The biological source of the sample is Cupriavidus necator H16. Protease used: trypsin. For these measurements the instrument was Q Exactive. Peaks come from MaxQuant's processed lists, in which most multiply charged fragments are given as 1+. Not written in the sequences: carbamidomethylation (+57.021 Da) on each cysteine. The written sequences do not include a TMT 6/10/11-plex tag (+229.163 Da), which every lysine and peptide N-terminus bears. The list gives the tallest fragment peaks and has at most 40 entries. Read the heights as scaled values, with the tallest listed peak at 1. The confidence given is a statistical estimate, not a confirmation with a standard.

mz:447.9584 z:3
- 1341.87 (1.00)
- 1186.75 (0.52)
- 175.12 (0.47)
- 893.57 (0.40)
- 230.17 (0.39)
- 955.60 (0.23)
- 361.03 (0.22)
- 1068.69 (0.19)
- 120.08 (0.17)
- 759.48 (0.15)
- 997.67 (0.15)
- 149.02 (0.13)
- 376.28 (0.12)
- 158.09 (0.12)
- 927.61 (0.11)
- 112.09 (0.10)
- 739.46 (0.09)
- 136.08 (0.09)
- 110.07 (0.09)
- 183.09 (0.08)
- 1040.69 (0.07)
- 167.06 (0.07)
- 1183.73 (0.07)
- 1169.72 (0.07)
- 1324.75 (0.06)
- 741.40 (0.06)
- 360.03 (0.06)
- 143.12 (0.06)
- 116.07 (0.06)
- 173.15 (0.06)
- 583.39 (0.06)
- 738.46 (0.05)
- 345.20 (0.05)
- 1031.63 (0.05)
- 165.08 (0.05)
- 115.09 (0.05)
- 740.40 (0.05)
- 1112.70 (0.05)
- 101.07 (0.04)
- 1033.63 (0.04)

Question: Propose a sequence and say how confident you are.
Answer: DGKPVLVR
Confidence in the match: almost certain, 98%

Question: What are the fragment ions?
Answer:
175.12  y_1
583.39  y_5
997.67  y_7
345.20  b_1
759.48  b_3
955.60  b_5
1068.69  b_6
158.09  y_1-NH3
927.61  a_5
1040.69  a_6
1341.87  parent
112.09  immonium R-NH3
230.17  whole tag

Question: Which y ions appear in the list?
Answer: y1, y5 and y7.

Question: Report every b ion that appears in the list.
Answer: b1, b3, b5 and b6.